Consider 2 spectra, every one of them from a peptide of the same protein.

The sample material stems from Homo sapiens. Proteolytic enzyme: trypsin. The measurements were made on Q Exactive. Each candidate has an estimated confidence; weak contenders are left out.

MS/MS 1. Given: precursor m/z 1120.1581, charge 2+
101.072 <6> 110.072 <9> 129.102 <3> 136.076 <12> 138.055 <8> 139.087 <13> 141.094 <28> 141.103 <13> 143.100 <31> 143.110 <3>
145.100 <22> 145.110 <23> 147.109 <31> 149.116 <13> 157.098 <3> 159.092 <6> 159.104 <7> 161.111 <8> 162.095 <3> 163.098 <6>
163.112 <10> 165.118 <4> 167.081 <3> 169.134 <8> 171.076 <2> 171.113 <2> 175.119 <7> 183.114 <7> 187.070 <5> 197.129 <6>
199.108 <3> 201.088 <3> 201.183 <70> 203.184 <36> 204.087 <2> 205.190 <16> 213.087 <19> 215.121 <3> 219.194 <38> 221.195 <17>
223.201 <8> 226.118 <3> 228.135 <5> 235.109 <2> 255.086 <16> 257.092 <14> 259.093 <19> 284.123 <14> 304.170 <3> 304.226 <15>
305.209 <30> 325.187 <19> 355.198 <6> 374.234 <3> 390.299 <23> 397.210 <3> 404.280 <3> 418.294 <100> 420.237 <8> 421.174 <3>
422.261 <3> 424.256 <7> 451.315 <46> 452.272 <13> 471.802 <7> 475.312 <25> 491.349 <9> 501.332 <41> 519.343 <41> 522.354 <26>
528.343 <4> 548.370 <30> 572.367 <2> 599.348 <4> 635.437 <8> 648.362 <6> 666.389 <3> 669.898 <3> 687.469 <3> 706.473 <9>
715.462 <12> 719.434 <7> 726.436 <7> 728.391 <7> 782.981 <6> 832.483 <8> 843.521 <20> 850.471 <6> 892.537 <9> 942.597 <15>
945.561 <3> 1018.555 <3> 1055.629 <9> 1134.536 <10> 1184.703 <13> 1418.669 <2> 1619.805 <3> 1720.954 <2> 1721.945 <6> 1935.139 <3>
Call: [+304.2054]-LTPVQVLEYGEAIAK[+304.2054]
Confidence: 99%
Also possible: n/a
Peak labels: {"101.07": "immonium Q", "136.08": "immonium Y", "305.21": "whole tag", "325.19": "int. PVQ", "390.30": "a1", "418.29": "b1", "424.26": "int. PVQV", "451.32": "y1", "491.35": "a2", "501.33": "b2-18", "519.34": "b2", "522.35": "y2", "635.44": "y3", "687.47": "a4", "706.47": "y4", "715.46": "b4", "843.52": "b5", "892.54": "y6", "942.60": "b6", "1184.70": "b8", "1720.95": "y13"}

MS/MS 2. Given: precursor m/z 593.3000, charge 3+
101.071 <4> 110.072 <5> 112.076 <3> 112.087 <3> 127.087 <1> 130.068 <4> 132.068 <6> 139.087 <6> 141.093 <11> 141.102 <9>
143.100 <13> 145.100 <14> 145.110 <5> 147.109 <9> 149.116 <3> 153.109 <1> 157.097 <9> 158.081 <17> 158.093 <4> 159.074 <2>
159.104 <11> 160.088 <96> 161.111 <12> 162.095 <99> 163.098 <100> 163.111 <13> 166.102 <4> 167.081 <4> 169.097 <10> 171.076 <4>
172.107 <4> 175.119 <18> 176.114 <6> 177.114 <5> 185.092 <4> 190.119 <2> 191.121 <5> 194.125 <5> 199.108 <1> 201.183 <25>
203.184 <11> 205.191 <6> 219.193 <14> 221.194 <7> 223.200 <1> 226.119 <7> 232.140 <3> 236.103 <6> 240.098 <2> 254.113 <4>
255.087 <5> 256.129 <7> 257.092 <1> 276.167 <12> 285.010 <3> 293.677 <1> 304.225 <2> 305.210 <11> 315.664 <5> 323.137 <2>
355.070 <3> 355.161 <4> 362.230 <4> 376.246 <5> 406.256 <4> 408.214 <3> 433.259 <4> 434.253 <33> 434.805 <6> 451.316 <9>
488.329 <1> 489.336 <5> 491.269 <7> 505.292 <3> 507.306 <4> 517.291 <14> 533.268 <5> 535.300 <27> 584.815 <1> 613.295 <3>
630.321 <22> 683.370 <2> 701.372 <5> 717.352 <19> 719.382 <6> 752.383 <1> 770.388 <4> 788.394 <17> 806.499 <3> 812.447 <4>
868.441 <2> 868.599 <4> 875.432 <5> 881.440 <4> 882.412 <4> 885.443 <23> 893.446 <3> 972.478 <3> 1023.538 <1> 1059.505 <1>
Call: [+304.2054]-ETPSSSPASPQETR
Confidence: 99%
Also possible: n/a
Peak labels: {"101.07": "immonium Q", "112.09": "immonium R-17", "158.09": "y1-17", "175.12": "y1", "256.13": "int. SPA", "276.17": "y2", "315.66": "y5^2+", "355.16": "int. PQE", "406.26": "a1", "434.25": "b1", "507.31": "a2", "517.29": "b2-18", "533.27": "y4", "535.30": "b2", "613.30": "y5-17", "630.32": "y5", "701.37": "b4-18", "717.35": "y6", "719.38": "b4", "770.39": "y7-18", "788.39": "y7", "875.43": "b6-18", "885.44": "y8", "893.45": "b6", "972.48": "y9", "1059.51": "y10"}

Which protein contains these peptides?
Sorbin and SH3 domain-containing protein 1 (SORBS1, Q9BX66).

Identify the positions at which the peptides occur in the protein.
ETPSSSPASPQETR (81-94), LTPVQVLEYGEAIAK (861-875).

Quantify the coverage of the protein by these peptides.
Coverage by residue: 29 of 1292 (2%).